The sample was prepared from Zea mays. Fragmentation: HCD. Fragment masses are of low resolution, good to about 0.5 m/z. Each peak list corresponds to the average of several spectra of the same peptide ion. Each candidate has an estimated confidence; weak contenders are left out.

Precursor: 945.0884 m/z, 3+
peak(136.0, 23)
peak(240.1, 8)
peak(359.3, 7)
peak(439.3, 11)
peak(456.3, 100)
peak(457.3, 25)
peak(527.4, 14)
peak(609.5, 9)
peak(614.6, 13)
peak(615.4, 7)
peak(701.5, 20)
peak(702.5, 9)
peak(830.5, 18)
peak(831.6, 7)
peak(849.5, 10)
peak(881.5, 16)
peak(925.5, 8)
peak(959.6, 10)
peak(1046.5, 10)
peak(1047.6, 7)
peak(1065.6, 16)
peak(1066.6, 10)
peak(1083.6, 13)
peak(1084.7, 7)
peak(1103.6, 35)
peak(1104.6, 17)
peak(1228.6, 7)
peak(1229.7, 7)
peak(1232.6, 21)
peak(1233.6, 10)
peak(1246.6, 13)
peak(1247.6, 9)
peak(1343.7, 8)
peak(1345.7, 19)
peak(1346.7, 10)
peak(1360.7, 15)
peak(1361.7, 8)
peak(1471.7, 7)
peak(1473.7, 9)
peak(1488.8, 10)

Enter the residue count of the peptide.
Length: 27 residues.

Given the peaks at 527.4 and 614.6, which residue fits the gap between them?
The residue mass of serine (S) is 87.0, which matches the gap of 87.2.

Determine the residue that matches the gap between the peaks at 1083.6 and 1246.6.
The gap is 163.0, which matches tyrosine (Y), residue mass 163.1.

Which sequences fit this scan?
LAHTDASNDGTYVQQEGSEESSAPPSR (near certain, 99%)

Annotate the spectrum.
  359.3 y3
  439.3 y4-NH3
  456.3 y4
  457.3 y4 M+1
  527.4 y5
  609.5 b6
  614.6 y6
  615.4 y6 M+1
  701.5 y7
  702.5 y7 M+1
  830.5 y8
  831.6 y8 M+1
  925.5 b9
  959.6 y9
  1046.5 y10
  1047.6 y10 M+1
  1065.6 b11-H2O
  1066.6 b11-H2O M+1
  1083.6 b11
  1084.7 b11 M+1
  1103.6 y11
  1104.6 y11 M+1
  1228.6 b12-H2O
  1232.6 y12
  1233.6 y12 M+1
  1246.6 b12
  1247.6 b12 M+1
  1343.7 y13-NH3
  1345.7 b13
  1346.7 b13 M+1
  1360.7 y13 or y26^2
  1471.7 y14-NH3
  1473.7 b14
  1488.8 y14

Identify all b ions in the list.
b6, b9, b11, b12, b13 and b14.

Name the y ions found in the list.
y3, y4, y5, y6, y7, y8, y9, y10, y11, y12 and y14.